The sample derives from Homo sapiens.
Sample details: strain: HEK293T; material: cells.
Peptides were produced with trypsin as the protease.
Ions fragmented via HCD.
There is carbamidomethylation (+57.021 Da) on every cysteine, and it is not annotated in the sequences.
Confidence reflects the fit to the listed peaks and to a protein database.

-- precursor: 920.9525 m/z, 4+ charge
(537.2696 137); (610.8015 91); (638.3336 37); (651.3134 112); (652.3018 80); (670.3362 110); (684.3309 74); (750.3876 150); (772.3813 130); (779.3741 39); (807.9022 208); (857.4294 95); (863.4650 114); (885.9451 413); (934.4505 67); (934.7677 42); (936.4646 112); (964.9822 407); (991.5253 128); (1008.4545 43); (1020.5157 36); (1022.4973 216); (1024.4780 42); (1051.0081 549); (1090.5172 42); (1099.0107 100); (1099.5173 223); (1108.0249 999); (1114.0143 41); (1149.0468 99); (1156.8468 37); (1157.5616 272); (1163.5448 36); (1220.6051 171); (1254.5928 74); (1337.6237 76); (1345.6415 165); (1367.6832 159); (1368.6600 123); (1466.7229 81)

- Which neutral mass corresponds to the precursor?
  That works out to 3679.781 Da: (m/z − 1.00728) × 4.

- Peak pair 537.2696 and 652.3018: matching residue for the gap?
  Gap: 115.0322 | Match: aspartate (D) | Residue mass: 115.0269

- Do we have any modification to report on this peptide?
  Yes, report oxidation on M6.

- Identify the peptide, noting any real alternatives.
  VIKDFM[Oxidation]IQGGDFVNGDGTGVASIYRGPFADENFK
Estimated probability: 0.99

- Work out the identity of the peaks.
  y(4) = 537.2696, b(11)(2+) = 610.8015, y(5) = 652.3018, b(12)(2+) = 684.3309, b(6) = 750.3876, y(13)(2+) = 772.3813, y(14)(2+) = 807.9022, y(15)(2+) = 857.4294, b(7) = 863.4650, y(16)(2+) = 885.9451, y(17)(2+) = 936.4646, y(18)(2+) = 964.9822, b(8) = 991.5253, y(19)(2+) = 1022.4973, y(9) = 1024.4780, y(20)(2+) = 1051.0081, y(21)-H2O(2+) = 1099.0107, y(21)-NH3(2+) = 1099.5173, y(21)(2+) = 1108.0249, y(22)-NH3(2+) = 1149.0468, y(22)(2+) = 1157.5616, y(10)-NH3 = 1163.5448, b(11) = 1220.6051, y(26)(2+) = 1345.6415, b(12) = 1367.6832, b(13) = 1466.7229

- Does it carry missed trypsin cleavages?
  Yes: after K3 and R25 (2 in all).

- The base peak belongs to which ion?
  m/z 1108.0249 corresponds to y(21)(2+), i.e. the last 21 residues (NGDGTGVASIYRGPFADENFK), charge 2+.